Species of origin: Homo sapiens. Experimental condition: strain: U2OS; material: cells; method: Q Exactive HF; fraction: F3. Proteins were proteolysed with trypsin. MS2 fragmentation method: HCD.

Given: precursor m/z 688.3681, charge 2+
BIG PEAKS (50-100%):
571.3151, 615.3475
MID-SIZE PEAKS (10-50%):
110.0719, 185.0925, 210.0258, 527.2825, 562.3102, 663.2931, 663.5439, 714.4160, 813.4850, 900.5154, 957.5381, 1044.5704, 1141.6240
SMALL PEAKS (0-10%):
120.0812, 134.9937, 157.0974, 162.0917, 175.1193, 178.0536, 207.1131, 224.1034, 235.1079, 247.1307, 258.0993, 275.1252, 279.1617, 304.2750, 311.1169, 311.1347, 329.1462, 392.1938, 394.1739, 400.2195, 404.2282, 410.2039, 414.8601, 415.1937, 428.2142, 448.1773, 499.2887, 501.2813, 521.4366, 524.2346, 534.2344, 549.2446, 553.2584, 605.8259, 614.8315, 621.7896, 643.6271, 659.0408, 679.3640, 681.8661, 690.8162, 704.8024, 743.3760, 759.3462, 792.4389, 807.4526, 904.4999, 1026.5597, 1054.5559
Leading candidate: FSPSGSVVPLTER, probability 99%
Molecular formula: C61H98N16O20
Calculated mass: 1374.7143 Da
Bonds covered: 9 of 12
Order not shown by the fragments: P9-E12
Peaks accounted for: {"y1": 175.1193, "y5": 615.3475, "y6": 714.4160, "y7": 813.4850, "y8": 900.5154, "y9": 957.5381, "y10": 1044.5704, "y11": 1141.6240, "y11^2+": 571.3151, "y12^2+": 614.8315, "b2": 235.1079, "y10-H2O": 1026.5597, "y11-H2O^2+": 562.3102, "y12-H2O^2+": 605.8259, "b8-H2O": 743.3760, "b11-H2O": 1054.5559, "a2": 207.1131, "precursor-H2O^2+": 679.3640, "int. SP-CO": 157.0974, "int. SP": 185.0925, "int. SPSG": 329.1462, "int. PSGSV": 428.2142, "int. PSGSVV": 527.2825, "F immonium": 120.0812}